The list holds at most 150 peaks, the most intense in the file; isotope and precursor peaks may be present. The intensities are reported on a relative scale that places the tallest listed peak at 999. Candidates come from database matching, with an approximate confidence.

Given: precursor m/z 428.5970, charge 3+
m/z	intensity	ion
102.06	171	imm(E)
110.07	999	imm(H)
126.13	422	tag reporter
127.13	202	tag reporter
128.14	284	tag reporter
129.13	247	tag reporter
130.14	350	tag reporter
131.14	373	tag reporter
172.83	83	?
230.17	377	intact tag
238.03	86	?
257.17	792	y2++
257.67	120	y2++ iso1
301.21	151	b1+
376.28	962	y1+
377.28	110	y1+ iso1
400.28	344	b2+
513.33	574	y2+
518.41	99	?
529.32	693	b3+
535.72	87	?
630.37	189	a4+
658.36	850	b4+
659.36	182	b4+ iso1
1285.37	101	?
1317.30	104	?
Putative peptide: [TMT6plex]-AVEELHK[TMT6plex] (near certain)
Chemical formula: C52[13C]8H100N12[15N]2O16; Calculated monoisotopic mass: 1282.7651 Da; Precursor mass error: +3.2 ppm; Intensity explained: 94%; Bond coverage: 6 of 6; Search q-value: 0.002; Stretches of unproven order: none

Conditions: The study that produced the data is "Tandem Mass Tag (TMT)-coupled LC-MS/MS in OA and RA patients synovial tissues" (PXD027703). The sample was sourced from Homo sapiens. Sample details: run type: fraction series; material: synovial tissue; mixed groups: rheumatoid arthritis pools and osteoarthritis pools; extract: high pH reversed-phase peptide fraction. Protease used: trypsin. Acquired on Q Exactive with HCD.